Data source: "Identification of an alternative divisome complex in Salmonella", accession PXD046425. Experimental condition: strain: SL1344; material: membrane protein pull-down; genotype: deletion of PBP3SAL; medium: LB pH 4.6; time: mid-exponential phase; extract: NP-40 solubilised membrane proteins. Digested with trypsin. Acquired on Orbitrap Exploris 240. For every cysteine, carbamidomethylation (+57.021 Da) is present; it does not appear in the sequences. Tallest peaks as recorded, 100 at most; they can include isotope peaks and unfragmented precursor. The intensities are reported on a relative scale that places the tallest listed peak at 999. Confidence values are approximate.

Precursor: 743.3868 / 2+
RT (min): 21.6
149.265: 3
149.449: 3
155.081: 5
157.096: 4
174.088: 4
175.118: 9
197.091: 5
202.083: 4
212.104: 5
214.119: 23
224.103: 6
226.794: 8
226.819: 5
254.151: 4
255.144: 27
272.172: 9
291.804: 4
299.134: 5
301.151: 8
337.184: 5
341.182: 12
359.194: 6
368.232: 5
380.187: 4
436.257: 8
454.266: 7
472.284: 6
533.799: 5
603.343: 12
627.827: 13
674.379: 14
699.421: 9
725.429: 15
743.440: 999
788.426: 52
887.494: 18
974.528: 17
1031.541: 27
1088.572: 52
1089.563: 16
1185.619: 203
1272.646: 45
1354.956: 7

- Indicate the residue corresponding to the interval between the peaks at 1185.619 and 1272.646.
  Measured gap 87.027 versus residue mass 87.032: a match to serine (S).

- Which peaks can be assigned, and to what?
  175.12 y1 +R, 603.34 y5, 674.38 y6 +A, 788.43 y7 +N, 887.49 y8 +V, 974.53 y9 +S, 1031.54 y10 +G, 1088.57 y11 +G, 1185.62 y12 +P, 1272.65 y13 +S, 214.12 b2 +VN, 301.15 b3 +S, 627.83 y13-H2O 2+, 197.09 b2-NH3, 380.19 b4-H2O, 155.08 int. PG, 174.09 int. NS-CO, 202.08 int. NS, 212.10 int. PGG, 299.13 int. NSP

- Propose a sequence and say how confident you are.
  - VNSPGGSVNASEVIR (99%)